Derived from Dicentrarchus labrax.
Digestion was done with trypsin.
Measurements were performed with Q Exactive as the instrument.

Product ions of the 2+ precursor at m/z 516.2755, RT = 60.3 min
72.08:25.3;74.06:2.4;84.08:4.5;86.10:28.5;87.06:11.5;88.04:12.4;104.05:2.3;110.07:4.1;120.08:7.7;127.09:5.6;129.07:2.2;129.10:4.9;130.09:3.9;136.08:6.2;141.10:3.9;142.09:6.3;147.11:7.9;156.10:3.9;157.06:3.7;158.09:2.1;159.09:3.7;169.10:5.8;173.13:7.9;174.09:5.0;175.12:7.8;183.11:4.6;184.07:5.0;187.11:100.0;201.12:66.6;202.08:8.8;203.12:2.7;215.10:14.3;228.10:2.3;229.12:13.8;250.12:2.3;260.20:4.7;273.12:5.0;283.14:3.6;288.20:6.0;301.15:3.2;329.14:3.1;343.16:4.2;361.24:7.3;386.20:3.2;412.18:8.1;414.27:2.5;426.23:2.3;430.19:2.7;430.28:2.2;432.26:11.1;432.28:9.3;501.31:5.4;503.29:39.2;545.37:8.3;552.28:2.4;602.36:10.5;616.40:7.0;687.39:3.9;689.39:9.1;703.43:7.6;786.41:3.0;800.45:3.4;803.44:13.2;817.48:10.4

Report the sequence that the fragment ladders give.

Precursor: m/z 516.2755; charge: 2+; neutral mass: 1030.536 Da.

y series from the C-terminal end, starting value H2O + H+ (19.018):
y1 175.12: +156.10 = R
y2 288.20: +113.08 = L/I
y4 432.26: +144.06 = perhaps G + S (order unknown)
y5 503.29: +71.03 = A
y6 602.36: +99.07 = V
y7 689.39: +87.03 = S
y8 803.44: +114.05 = N
Going from the last y ion to the whole peptide (MH+): 228.10 = perhaps D + L/I, or E + V, or M + P, or N + N (order unknown)

b series | from N-terminus | start H+ (1.007):
b2 229.12: +228.11 = perhaps D + L/I, or E + V, or M + P (order unknown)
b3 343.16: +114.04 = N
b4 430.19: +87.03 = S

These singly charged ions give only part of the sequence: [gap 228.11]NSVA[gap 144.06]LR. I and L are not distinguished.

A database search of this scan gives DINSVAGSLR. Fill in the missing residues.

DI accounts for the 228.11 gap (calc. 228.111).
GS accounts for the 144.06 gap (calc. 144.053).
Calculated mass 1030.541 Da; observed 1030.536 Da.

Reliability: 99%
Labelled peaks:
- 72.08: V immonium
- 86.10: L/I immonium
- 87.06: N immonium
- 88.04: a1
- 129.07: internal AG
- 158.09: y1-NH3
- 169.10: internal SV-H2O
- 174.09: internal NS-CO
- 175.12: y1
- 184.07: internal NS-H2O
- 187.11: internal SV
- 201.12: a2
- 202.08: internal NS
- 229.12: b2
- 283.14: internal NSV-H2O
- 288.20: y2
- 301.15: internal NSV
- 343.16: b3
- 412.18: b4-H2O
- 430.19: b4
- 432.26: y4
- 503.29: y5
- 602.36: y6
- 689.39: y7
- 786.41: y8-NH3
- 803.44: y8
Likely co-fragmented peptide: DVNSAIATIK [z=2] - y1 147.11, b2 215.10, y2 260.20, b3 329.14, y3 361.24, y4 432.28, y5 545.37, y6 616.40, y7 703.43, y8 817.48